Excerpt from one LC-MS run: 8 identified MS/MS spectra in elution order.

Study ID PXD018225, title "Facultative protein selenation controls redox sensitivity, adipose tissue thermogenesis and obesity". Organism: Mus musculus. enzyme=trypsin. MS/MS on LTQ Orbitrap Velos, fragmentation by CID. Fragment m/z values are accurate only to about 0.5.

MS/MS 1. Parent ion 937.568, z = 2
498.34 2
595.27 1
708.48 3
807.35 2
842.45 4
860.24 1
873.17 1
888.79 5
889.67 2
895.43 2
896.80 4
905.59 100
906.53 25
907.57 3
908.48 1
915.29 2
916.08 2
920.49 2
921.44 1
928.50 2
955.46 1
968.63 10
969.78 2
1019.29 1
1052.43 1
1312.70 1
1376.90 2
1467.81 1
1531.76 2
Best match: (tmt)-IAEM(ox)TDIK(tmt)PILR
Confidence: 90%
Peaks accounted for: y4 = 498.34; precursor-H2O 2+ = 928.50; y6 = 968.63; y6 isotope = 969.78

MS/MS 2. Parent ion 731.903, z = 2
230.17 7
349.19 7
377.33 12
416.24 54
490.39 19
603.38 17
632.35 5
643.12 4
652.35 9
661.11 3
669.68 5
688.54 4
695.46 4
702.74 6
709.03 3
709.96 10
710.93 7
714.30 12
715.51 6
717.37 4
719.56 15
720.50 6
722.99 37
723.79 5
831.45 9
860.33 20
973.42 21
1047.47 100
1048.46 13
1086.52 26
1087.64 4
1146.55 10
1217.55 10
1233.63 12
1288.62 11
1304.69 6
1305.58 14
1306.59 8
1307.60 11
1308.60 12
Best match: (tmt)-FLIC(nem)TDVAAR
Confidence: 99%
Peaks accounted for: a1 = 349.19; b1 = 377.33; y4 = 416.24; b2 = 490.39; b3 = 603.38; y6 = 632.35; precursor-H2O 2+ = 722.99; b4 = 831.45; y7 = 860.33; y8 = 973.42; b6 = 1047.47; b6 isotope = 1048.46; y9 = 1086.52; y9 isotope = 1087.64; b7 = 1146.55; b8 = 1217.55; b9 = 1288.62

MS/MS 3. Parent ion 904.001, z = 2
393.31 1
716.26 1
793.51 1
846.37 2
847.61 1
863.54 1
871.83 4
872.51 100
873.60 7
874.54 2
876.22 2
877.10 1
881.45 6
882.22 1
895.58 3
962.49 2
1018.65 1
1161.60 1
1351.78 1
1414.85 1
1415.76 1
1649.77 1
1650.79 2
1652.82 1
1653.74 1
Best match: (tmt)-YGPVFSFTM(ox)VGK(tmt)
Confidence: 90%
Peaks accounted for: nothing assigned

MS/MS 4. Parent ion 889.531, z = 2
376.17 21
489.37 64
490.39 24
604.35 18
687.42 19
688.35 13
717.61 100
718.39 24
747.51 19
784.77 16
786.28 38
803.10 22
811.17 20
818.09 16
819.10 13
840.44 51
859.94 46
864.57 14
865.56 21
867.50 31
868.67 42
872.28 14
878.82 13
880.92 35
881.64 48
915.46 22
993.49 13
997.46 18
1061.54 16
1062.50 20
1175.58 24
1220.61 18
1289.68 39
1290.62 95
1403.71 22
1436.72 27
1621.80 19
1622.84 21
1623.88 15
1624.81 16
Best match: (tmt)-ISEQVQFLDIK(tmt)
Confidence: 99%
Peaks accounted for: y1 = 376.17; y2 = 489.37; y2 isotope = 490.39; y3 = 604.35; b4 = 687.42; y4 = 717.61; b5 = 786.28; y5 = 864.57; precursor-H2O 2+ = 880.92; b7 = 1061.54; b9 = 1289.68

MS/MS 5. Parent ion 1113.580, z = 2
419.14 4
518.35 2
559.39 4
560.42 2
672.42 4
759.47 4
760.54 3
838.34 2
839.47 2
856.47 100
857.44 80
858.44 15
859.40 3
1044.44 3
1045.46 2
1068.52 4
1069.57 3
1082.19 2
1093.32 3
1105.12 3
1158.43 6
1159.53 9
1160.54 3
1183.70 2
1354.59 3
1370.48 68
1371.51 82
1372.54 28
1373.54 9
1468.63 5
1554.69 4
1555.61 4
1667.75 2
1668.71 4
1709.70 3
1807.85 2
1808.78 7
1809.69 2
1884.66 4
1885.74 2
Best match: (tmt)-ISELSGC(nem)NPDPQIVPFR
Confidence: 99%
Peaks accounted for: y3 = 419.14; y4 = 518.35; b3 = 559.39; b3 isotope = 560.42; b4 = 672.42; y7-H2O = 838.34; y7-NH3 = 839.47; y7 = 856.47; b7 = 1044.44; b7 isotope = 1045.46; y9 = 1068.52; y9 isotope = 1069.57; b8 = 1158.43; b10 = 1370.48; y13 = 1554.69; y13 isotope = 1555.61; y14 = 1667.75; b14 = 1807.85

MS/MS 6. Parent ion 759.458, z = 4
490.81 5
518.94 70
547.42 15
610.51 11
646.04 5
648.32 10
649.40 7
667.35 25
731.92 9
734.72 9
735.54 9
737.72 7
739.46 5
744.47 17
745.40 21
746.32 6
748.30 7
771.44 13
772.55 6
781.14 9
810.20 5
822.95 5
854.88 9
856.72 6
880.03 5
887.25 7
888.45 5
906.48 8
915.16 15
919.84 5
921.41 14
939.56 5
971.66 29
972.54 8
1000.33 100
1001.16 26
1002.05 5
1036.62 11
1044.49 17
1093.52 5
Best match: (tmt)-VTPWPVALPRPTAAAALGPPAPVQAK(tmt)
Confidence: 90%
Peaks accounted for: y8 2+ = 518.94; y9 2+ or b8 2+ = 547.42; y18 3+ = 648.32; y5 = 771.44; y5 isotope = 772.55; b16 2+ = 915.16; y7 = 939.56; y18 2+ or b17 2+ = 971.66; b18 2+ = 1000.33; y8 = 1036.62

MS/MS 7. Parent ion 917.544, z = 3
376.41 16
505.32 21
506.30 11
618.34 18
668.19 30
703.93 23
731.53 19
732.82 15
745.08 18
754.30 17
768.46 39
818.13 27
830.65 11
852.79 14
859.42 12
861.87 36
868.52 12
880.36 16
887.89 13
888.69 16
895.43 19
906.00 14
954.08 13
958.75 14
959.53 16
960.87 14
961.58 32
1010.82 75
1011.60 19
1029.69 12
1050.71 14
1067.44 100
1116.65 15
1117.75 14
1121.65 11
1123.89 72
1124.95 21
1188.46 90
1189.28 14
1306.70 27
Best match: (tmt)-IMAQHQAVLLATQSAQVLLEK(tmt)
Confidence: 99%
Peaks accounted for: y1 = 376.41; y2 = 505.32; y3 = 618.34; b10 2+ = 668.19; y4 = 731.53; b12-H2O 2+ = 745.08; b13 2+ = 818.13; y5 = 830.65; b14 2+ = 861.87; y6 = 958.75; b16 2+ = 960.87; b17 2+ = 1010.82; y7 = 1029.69; b18 2+ = 1067.44; y8 = 1116.65; y8 isotope = 1117.75; b19 2+ = 1123.89; b20 2+ = 1188.46

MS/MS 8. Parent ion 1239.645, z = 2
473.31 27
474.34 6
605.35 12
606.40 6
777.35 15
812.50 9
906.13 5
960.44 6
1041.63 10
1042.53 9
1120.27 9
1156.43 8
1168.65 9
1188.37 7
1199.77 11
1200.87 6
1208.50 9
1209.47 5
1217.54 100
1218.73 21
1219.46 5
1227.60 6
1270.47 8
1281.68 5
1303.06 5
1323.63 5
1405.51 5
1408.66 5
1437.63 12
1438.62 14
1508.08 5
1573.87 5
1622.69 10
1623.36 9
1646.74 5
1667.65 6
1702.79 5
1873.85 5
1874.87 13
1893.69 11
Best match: (tmt)-FLDGDEMTLADC(nem)NLLPK(tmt)
Confidence: 90%
Peaks accounted for: y2 = 473.31; y2 isotope = 474.34; b3 = 605.35; b3 isotope = 606.40; b5 = 777.35; y6 = 1041.63; y8 = 1227.60; y9-NH3 = 1323.63; b11 = 1437.63; b11 isotope = 1438.62; y14 = 1873.85; b14-H2O = 1874.87